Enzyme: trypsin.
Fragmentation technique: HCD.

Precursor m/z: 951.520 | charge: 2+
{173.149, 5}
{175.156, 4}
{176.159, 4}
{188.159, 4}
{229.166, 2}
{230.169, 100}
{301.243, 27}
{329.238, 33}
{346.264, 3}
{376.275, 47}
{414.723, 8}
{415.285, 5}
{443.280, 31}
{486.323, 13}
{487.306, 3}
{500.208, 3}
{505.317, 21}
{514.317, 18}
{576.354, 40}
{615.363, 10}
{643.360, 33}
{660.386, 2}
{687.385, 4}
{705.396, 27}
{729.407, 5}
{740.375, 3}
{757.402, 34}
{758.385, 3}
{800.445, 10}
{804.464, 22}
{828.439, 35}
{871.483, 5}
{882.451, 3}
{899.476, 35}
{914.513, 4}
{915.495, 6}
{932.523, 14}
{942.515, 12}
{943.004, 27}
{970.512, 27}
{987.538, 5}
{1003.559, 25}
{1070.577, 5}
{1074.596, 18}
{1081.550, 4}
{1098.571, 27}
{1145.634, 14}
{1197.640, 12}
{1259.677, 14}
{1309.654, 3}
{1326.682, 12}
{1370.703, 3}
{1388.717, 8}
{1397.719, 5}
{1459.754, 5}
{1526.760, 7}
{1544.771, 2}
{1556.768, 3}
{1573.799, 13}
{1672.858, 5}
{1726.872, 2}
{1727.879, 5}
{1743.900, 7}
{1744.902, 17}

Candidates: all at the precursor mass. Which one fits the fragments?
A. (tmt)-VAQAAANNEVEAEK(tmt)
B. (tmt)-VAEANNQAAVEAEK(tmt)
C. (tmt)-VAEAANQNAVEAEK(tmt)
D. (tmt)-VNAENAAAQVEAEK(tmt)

Candidate D. Matching b and y ions: 12 for A, 14 for B, 12 for C and 26 for D.

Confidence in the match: 0.99
Peak annotations: 376.28 (y1), 505.32 (y2), 576.35 (y3), 705.40 (y4), 804.46 (y5), 932.52 (y6), 1003.56 (y7), 1074.60 (y8), 1145.63 (y9), 1259.68 (y10), 1388.72 (y11), 1459.75 (y12), 1573.80 (y13), 329.24 (b1), 443.28 (b2), 514.32 (b3), 643.36 (b4), 757.40 (b5), 828.44 (b6), 899.48 (b7), 970.51 (b8), 1098.57 (b9), 1197.64 (b10), 1326.68 (b11), 1397.72 (b12), 1526.76 (b13), 487.31 (y2-H2O), 687.39 (y4-H2O), 914.51 (y6-H2O), 915.50 (y6-NH3), 1370.70 (y11-H2O), 1556.77 (y13-NH3), 740.38 (b5-NH3), 882.45 (b7-NH3), 1081.55 (b9-NH3), 1309.65 (b11-NH3), 301.24 (a1), 415.29 (a2), 486.32 (a3), 615.36 (a4), 729.41 (a5), 800.45 (a6), 871.48 (a7), 1070.58 (a9), 942.52 (precursor-H2O++), 943.00 (precursor-NH3++), 230.17 (whole tag)